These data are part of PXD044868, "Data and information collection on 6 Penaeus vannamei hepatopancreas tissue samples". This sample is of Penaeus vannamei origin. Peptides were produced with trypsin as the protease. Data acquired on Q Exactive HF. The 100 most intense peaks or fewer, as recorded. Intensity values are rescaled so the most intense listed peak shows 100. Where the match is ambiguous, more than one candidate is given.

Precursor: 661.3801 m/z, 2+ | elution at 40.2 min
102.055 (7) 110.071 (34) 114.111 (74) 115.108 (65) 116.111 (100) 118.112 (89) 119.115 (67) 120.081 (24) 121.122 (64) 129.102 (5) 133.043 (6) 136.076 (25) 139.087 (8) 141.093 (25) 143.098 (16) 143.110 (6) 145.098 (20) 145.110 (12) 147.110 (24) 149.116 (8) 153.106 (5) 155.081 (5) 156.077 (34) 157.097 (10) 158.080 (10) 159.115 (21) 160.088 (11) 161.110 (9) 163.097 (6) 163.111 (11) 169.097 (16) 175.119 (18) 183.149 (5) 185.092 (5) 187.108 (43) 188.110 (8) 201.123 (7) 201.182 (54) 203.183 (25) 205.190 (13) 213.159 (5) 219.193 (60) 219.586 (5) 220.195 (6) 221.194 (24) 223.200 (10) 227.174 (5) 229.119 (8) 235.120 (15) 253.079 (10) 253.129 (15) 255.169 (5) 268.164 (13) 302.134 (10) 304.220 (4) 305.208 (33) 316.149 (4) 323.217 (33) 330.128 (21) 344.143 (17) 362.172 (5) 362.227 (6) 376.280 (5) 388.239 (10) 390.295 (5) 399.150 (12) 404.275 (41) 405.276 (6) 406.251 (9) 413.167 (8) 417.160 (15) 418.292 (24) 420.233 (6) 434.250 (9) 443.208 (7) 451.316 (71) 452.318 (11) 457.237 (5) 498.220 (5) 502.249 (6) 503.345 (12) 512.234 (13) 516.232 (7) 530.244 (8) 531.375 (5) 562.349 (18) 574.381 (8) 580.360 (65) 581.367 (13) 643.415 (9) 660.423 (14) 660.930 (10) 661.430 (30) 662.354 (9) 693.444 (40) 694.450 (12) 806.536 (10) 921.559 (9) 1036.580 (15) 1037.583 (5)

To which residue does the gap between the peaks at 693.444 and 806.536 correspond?
The peaks are 113.092 apart, matching leucine or isoleucine (L/I) with residue mass 113.084.

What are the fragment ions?
451.316: y1 +K[iTRAQ8plex] | 580.360: y2 +E | 693.444: y3 +I | 806.536: y4 +L | 921.559: y5 +D | 1036.580: y6 +D | 187.108: b2 +VS | 516.232: b5 +VDD | 562.349: y2-H2O | 169.097: b2-H2O | 268.164: b3-H2O | 498.220: b5-H2O | 159.115: a2 | 302.134: int. SVD | 330.128: int. VDD | 344.143: int. DDL | 417.160: int. SVDD | 102.055: Imm-E | 114.111: reporter ion | 115.108: reporter ion | 116.111: reporter ion | 118.112: reporter ion | 119.115: reporter ion | 121.122: reporter ion | 188.110: b2 iso1 | 452.318: y1 iso1 | 581.367: y2 iso1 | 694.450: y3 iso1 | 1037.583: y6 iso1

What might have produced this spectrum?
VSVDDLIEK[iTRAQ8plex] (0.99)

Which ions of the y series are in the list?
y1, y2, y3, y4, y5 and y6.

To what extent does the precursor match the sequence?
theoretical_mz=661.3795; error=+1.0 ppm.

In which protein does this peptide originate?
Elongation factor 1-beta (C7M84_016369, A0A3R7Q0U5), residues 192 to 200.